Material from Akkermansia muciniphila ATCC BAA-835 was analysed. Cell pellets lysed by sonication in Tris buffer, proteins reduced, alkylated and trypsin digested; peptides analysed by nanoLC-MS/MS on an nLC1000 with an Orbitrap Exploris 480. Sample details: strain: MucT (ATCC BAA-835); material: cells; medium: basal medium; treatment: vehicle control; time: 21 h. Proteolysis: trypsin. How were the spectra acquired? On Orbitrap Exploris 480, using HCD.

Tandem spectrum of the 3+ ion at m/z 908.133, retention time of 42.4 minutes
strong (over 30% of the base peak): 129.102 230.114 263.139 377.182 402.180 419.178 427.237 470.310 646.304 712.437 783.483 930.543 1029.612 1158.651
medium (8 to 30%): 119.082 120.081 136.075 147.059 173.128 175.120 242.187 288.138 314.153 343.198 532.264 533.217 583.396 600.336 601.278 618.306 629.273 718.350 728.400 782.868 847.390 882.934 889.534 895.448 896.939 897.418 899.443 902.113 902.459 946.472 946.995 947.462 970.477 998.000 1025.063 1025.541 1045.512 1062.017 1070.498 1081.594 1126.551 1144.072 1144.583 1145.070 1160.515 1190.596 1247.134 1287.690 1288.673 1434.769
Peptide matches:
  TQLKEQGMEDKFEEVFAEIPVVR, probability 99%
Mods: none
Chemical formula: C121H192N30O39S
Monoisotopic mass: 2721.3684 Da
From protein: Methylmalonyl-CoA carboxytransferase (Amuc_2034, B2UP73)
Organism: Akkermansia muciniphila
Order not shown by the fragments: T1-Q2, G7-E9, P20-V22
Peak annotations:
ion	m/z
imm. F	120.081
y1	175.120
b2	230.114
internal LK	242.187
b3	343.198
y4	470.310
y5	583.396
b5	600.336
y6	712.437
b12^2+	718.350
b6	728.400
b13^2+	782.868
y7	783.483
b14^2+	847.390
y15-NH3^2+	895.448
b15^2+	896.939
b8-NH3	899.443
p-H2O^3+	902.113
p-NH3^3+	902.459
y8	930.543
b16^2+	970.477
y17^2+	998.000
y9	1029.612
b9	1045.512
y18^2+	1062.017
b18^2+	1070.498
y19^2+	1126.551
y10	1158.651
b10	1160.515
y20^2+	1190.596
y21^2+	1247.134
y11	1287.690
y12	1434.769